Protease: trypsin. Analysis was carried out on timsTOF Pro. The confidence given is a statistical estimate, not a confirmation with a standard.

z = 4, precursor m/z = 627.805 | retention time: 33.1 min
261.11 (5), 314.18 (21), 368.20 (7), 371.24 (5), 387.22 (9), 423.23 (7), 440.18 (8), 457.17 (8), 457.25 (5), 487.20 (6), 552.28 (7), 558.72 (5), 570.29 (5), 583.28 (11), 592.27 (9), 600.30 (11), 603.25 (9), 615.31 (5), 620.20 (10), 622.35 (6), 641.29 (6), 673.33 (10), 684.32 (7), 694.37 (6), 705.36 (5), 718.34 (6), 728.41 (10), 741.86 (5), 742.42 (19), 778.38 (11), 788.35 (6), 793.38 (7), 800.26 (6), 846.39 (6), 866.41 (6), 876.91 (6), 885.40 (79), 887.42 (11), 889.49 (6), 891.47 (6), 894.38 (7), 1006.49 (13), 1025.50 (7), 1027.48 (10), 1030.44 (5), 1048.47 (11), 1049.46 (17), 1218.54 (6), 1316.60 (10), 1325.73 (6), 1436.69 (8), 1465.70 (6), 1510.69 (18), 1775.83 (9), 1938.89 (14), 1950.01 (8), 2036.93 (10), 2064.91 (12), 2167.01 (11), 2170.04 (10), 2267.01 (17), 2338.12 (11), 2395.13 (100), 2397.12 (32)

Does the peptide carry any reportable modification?
The answer is no.

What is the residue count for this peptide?
Residue count: 21.

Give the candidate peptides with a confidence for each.
IGGNIDYIKDENKYPDSYFEK
Conf.: very high, 99%
Could also be: none found

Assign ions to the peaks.
  423.23 y3
  673.33 y5
  788.35 y6
  885.40 y7
  1048.47 y8
  1775.83 y14
  1938.89 y15
  1027.48 y16^2
  2167.01 y17
  2338.12 y19
  2395.13 y20
  570.29 b6
  1030.44 y8-H2O
  2036.93 y16-NH3
  552.28 b6-H2O

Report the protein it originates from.
TonB-dependent receptor, plug (Fjoh_3092, A5FFB9), residues 328 to 348.

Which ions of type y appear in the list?
y3, y5, y6, y7, y8, y14, y15, y16, y17, y19 and y20.